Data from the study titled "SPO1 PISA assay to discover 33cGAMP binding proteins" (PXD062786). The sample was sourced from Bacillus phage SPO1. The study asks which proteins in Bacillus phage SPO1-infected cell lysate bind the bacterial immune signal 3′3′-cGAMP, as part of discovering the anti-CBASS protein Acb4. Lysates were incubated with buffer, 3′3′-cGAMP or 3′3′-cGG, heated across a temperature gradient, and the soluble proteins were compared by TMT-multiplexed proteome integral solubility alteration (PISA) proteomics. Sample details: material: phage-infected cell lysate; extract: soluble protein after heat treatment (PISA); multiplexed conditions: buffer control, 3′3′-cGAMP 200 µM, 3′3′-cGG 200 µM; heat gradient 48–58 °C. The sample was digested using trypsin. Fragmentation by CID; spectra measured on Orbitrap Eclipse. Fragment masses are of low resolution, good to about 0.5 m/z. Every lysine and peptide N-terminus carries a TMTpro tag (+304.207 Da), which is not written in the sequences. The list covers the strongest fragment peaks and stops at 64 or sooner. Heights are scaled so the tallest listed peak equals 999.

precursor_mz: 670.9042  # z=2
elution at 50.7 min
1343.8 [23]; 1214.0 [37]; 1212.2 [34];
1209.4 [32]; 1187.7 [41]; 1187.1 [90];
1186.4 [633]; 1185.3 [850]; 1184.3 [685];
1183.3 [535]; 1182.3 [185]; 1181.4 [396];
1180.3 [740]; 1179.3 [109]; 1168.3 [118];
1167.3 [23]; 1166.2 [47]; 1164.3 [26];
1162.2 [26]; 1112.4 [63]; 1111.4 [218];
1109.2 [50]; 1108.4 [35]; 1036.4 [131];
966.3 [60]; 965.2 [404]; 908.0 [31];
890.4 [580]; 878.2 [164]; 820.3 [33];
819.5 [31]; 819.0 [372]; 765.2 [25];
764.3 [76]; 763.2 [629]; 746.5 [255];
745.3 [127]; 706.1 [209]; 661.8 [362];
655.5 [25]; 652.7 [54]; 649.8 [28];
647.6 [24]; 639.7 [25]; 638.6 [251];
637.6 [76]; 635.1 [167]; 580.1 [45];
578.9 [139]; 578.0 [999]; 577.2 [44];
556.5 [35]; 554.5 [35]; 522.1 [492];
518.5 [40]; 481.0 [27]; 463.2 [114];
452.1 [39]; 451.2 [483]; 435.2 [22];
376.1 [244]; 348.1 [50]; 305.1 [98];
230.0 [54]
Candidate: ASDQLAK (prob. 0.99)
Precursor mass error: -1.4 ppm
Intensity explained: 47%
Cleavages seen: 6 of 6
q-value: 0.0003
Observed mass: 1339.794 Da
Identified fragments: 348.1 = a1; 376.1 = b1; 451.2 = y1; 452.1 = y1 isotope; 463.2 = b2; 522.1 = y2; 578.0 = b3; 578.9 = b3 isotope; 635.1 = y3; 661.8 = precursor-H2O++; 706.1 = b4; 745.3 = y4-H2O; 763.2 = y4; 764.3 = y4 isotope; 819.0 = b5; 878.2 = y5; 890.4 = b6; 965.2 = y6; 966.3 = y6 isotope